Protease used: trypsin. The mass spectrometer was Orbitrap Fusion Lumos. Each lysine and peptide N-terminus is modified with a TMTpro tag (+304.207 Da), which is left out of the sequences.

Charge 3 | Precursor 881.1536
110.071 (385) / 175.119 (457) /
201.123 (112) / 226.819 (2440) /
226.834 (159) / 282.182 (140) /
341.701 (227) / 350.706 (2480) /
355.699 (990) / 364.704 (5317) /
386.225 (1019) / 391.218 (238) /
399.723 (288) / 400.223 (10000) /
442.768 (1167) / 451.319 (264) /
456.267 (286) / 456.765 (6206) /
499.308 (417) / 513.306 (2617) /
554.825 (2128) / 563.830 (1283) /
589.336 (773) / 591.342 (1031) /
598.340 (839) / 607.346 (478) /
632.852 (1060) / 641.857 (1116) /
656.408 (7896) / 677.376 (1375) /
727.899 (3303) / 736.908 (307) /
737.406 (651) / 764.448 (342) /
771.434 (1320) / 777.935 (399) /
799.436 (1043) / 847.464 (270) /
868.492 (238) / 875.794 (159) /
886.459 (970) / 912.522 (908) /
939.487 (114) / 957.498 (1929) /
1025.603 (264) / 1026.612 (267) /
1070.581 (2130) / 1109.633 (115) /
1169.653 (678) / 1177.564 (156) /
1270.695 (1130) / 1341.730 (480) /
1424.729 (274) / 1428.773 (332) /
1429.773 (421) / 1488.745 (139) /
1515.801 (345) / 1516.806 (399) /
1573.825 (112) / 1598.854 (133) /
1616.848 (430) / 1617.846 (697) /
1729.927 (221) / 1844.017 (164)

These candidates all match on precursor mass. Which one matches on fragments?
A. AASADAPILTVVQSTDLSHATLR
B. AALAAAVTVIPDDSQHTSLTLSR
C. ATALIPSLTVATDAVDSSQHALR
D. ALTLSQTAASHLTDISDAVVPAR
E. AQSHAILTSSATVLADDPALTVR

E.

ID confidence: 0.99
Assigned peaks:
| m/z | ion |
|---|---|
| 175.119 | y1 |
| 656.408 | y6 |
| 771.434 | y7 |
| 386.225 | y7^2+ |
| 886.459 | y8 |
| 957.498 | y9 |
| 1070.581 | y10 |
| 1169.653 | y11 |
| 1270.695 | y12 |
| 1341.730 | y13 |
| 1428.773 | y14 |
| 1515.801 | y15 |
| 1616.848 | y16 |
| 1729.927 | y17 |
| 591.342 | b3 |
| 364.704 | b4^2+ |
| 799.436 | b5 |
| 400.223 | b5^2+ |
| 912.522 | b6 |
| 456.765 | b6^2+ |
| 1025.603 | b7 |
| 513.306 | b7^2+ |
| 563.830 | b8^2+ |
| 607.346 | b9^2+ |
| 736.908 | b12^2+ |
| 939.487 | y9-H2O |
| 355.699 | b4-H2O^2+ |
| 391.218 | b5-H2O^2+ |
| 1109.633 | b8-NH3 |
| 554.825 | b8-H2O^2+ |
| 598.340 | b9-H2O^2+ |
| 641.857 | b10-H2O^2+ |
| 677.376 | b11-H2O^2+ |
| 727.899 | b12-H2O^2+ |
| 201.123 | internal TV |
| 282.182 | internal PAL |
| 110.071 | immonium H |
| 1026.612 | b7 M+1 |
| 1429.773 | y14 M+1 |
| 1516.806 | y15 M+1 |
| 1617.846 | y16 M+1 |